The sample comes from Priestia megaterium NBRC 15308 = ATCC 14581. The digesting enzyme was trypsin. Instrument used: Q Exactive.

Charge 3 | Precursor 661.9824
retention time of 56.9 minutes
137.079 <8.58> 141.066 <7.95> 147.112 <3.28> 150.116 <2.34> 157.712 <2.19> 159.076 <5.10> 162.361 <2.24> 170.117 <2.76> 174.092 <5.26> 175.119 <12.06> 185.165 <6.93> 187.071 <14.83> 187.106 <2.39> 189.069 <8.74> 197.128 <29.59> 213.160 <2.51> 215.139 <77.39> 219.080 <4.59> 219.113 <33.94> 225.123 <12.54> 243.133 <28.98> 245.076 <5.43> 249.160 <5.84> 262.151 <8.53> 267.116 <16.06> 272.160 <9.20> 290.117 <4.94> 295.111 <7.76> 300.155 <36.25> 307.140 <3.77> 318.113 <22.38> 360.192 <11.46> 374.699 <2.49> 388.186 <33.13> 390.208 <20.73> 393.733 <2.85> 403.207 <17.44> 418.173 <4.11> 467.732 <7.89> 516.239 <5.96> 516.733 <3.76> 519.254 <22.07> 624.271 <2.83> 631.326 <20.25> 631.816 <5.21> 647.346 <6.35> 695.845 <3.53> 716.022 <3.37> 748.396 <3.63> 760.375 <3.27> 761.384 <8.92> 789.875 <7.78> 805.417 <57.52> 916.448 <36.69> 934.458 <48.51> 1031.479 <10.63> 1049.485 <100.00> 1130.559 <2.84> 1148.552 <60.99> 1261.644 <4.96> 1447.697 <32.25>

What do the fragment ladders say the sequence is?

The neutral mass calculated from the precursor m/z 661.9824 and charge 3+ is 1982.925 Da.

The y ions, taken from the C-terminus, build up from water plus a proton (19.018):
y1 175.119: +156.101 = R
y2 262.151: +87.032 = S
y3 390.208: +128.057 = Q
y4 519.254: +129.046 = E
y5 647.346: +128.092 = K
y6 748.396: +101.050 = T
y7 805.417: +57.021 = G
y8 934.458: +129.041 = E
y9 1049.485: +115.027 = D
y10 1148.552: +99.067 = V
y11 1261.644: +113.092 = L/I
y13 1447.697: +186.053 = a gap consistent with A + D, or E + G
From the end of the y ladder to the whole peptide (MH+): 536.24 = a gap that this step does not resolve

So far the sequence reads <gap 536.24><gap 186.053>LVDEGTKEQSR, with masses in place of the unread parts. L = Leu or Ile.

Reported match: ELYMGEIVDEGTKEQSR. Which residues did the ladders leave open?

536.24 = ELYM (calculated 536.230)
186.053 = GE (calculated 186.064)
Whole peptide: calculated 1982.926 Da, measured 1982.925.

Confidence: 99%
Fragment ions: 175.119 (y1); 262.151 (y2); 390.208 (y3); 519.254 (y4); 647.346 (y5); 748.396 (y6); 374.699 (y6^2); 805.417 (y7); 403.207 (y7^2); 934.458 (y8); 467.732 (y8^2); 1049.485 (y9); 1148.552 (y10); 1261.644 (y11); 631.326 (y11^2); 695.845 (y12^2); 1447.697 (y13); 789.875 (y14^2); 243.133 (b2); 916.448 (y8-18); 1031.479 (y9-18); 516.239 (y9-18^2); 516.733 (y9-17^2); 225.123 (b2-18); 388.186 (b3-18); 215.139 (a2); 141.066 (internal GT-18); 159.076 (internal GT); 185.165 (internal IV-28); 187.071 (internal GE); 189.069 (internal MG); 213.160 (internal IV); 245.076 (internal DE); 267.116 (internal YM-28); 295.111 (internal YM); 300.155 (internal GEI); 318.113 (internal MGE)